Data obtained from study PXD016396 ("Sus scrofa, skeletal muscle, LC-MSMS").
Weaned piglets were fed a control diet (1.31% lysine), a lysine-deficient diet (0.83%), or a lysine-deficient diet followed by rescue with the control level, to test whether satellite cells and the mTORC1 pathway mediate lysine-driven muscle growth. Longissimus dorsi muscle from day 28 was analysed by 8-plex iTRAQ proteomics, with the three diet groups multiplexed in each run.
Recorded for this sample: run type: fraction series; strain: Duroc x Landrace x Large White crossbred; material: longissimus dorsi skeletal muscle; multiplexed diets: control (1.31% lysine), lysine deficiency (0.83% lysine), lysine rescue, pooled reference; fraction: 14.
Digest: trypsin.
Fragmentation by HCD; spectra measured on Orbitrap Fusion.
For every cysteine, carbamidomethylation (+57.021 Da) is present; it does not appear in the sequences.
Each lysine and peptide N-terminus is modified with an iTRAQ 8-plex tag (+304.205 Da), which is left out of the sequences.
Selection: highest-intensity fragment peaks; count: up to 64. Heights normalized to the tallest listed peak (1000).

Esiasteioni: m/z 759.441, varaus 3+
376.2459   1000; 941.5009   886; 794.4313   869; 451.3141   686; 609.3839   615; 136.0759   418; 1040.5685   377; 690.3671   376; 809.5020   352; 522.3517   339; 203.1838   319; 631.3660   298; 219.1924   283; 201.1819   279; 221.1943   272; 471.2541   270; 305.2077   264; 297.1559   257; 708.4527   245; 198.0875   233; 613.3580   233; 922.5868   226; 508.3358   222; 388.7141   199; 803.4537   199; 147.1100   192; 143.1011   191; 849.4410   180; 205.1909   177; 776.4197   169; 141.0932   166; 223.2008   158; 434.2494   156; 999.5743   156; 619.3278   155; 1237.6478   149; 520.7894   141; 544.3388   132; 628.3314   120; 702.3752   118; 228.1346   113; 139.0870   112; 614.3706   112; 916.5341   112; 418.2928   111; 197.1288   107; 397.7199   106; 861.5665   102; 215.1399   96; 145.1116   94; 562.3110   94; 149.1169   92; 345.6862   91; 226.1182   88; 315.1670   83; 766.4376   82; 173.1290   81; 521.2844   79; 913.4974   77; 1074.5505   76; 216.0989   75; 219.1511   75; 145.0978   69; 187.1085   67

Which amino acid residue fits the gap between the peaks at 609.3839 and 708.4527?
Difference 99.0688, in line with valine (V) (residue mass 99.0684).

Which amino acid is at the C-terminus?
K = lysine.

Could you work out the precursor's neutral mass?
2275.301 Da, the result of (m/z minus 1.00728) times 3.

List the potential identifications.
APASYFVQSVLTVSAK (confident, 99%)

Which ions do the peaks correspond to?
* 136.0759 = imm. Y
* 187.1085 = internal SV
* 197.1288 = internal LT-H2O
* 198.0875 = internal QS-H2O
* 215.1399 = internal LT
* 216.0989 = internal QS
* 228.1346 = internal VQ
* 297.1559 = internal VQS-H2O
* 315.1670 = internal VQS
* 376.2459 = b1
* 451.3141 = y1
* 522.3517 = y2
* 544.3388 = b3
* 609.3839 = y3
* 613.3580 = b4-H2O
* 631.3660 = b4
* 708.4527 = y4
* 766.4376 = a5
* 776.4197 = b5-H2O
* 794.4313 = b5
* 809.5020 = y5
* 922.5868 = y6
* 941.5009 = b6
* 1040.5685 = b7
* 1237.6478 = b9-H2O

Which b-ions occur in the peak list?
b1, b3, b4, b5, b6 and b7.